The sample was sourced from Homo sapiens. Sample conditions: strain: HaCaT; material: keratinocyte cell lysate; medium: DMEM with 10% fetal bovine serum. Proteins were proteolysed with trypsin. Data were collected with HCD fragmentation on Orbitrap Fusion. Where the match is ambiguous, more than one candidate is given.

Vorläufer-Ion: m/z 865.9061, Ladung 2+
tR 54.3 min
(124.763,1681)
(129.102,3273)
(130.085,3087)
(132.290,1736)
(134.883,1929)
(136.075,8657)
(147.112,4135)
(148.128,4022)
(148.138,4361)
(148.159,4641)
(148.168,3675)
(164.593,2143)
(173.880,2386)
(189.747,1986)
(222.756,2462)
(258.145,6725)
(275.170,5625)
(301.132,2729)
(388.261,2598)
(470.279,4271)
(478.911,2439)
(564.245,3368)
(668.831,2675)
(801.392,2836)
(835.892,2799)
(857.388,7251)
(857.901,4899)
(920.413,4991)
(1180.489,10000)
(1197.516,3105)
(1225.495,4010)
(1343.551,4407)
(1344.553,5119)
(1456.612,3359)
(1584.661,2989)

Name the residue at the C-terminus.
K, that is, lysine.

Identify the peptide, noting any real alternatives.
1. ERYDNLEMEYLQK: firm

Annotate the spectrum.
147.112,y1+
275.170,y2+
388.261,y3+
801.392,y12++
564.245,b4+
920.413,b7+
1180.489,b9+
1343.551,b10+
1456.612,b11+
129.102,y1-H2O+
130.085,y1-NH3+
258.145,y2-NH3+
857.388,precursor-NH3++
136.075,Imm-Y
1344.553,b10+ M+1

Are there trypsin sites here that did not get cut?
1 missed: after R2.

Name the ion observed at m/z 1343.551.
m/z 1343.551 is labelled b10+, which refers to the first 10 residues (ERYDNLEMEY), charge 1+.

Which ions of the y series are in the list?
y1, y2, y3 and y12.